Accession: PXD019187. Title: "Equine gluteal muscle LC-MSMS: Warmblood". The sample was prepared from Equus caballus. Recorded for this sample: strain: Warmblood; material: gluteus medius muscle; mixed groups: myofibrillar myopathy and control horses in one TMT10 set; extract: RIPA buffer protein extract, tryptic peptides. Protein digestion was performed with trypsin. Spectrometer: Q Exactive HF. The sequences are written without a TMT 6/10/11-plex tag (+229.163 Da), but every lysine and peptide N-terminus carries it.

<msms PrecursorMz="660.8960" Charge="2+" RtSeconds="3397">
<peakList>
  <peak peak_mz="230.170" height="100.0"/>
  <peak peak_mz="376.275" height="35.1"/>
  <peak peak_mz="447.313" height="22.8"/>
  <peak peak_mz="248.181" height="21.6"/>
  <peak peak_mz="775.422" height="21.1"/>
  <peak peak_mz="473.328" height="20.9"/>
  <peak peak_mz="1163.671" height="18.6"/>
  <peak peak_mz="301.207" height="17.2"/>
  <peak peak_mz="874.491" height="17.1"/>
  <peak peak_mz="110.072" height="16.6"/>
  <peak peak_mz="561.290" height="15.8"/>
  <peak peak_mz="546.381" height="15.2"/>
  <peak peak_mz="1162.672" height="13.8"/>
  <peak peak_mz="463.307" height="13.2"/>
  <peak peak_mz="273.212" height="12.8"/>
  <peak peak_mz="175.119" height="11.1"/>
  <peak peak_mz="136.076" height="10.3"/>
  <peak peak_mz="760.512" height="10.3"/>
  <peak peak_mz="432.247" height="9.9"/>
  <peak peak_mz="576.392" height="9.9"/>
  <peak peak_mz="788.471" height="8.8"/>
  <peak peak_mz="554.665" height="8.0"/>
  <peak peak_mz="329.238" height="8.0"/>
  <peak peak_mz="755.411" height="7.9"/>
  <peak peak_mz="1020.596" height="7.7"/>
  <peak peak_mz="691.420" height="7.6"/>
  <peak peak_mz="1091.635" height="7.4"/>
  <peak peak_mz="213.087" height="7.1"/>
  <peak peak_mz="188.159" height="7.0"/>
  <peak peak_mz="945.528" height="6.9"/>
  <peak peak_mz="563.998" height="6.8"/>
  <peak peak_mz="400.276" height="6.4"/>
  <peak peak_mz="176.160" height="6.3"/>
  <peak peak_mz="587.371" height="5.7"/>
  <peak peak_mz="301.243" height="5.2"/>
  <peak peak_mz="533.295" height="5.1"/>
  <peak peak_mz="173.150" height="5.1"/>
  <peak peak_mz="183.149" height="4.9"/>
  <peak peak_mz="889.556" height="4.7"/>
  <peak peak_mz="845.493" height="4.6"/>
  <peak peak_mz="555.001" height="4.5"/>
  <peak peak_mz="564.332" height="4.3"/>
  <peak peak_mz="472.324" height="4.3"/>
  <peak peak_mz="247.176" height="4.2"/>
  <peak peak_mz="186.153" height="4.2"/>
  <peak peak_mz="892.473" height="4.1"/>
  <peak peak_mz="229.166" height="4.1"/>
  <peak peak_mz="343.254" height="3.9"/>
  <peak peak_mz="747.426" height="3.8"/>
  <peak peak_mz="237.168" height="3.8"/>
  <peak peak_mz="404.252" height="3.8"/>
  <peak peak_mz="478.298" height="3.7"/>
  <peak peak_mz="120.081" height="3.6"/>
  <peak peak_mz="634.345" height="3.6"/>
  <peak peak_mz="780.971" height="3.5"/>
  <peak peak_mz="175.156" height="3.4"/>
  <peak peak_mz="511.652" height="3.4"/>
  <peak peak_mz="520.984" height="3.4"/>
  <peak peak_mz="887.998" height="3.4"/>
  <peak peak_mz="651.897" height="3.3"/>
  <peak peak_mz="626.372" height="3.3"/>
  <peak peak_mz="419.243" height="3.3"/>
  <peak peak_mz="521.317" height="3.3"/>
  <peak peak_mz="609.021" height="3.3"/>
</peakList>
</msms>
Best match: AMETLVAK (99%)
Mods: only the fixed ones | Monoisotopic mass: 1319.7889 Da | Precursor error: -8.6 ppm | Cleavages seen: 6 of 7 | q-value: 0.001 | Residues whose order the peaks leave open: T4-L5
Fragment matches: 230.170 is intact tag, 376.275 is y1+, 447.313 is y2+, 775.422 is b5+, 301.207 is b1+, 874.491 is b6+, 561.290 is b3+, 546.381 is y3+, 273.212 is a1+, 760.512 is y5+, 432.247 is b2+, 1020.596 is y7+, 945.528 is b7+, 533.295 is a3+, 889.556 is y6+, 747.426 is a5+, 404.252 is a2+, 651.897 is precursor-H2O++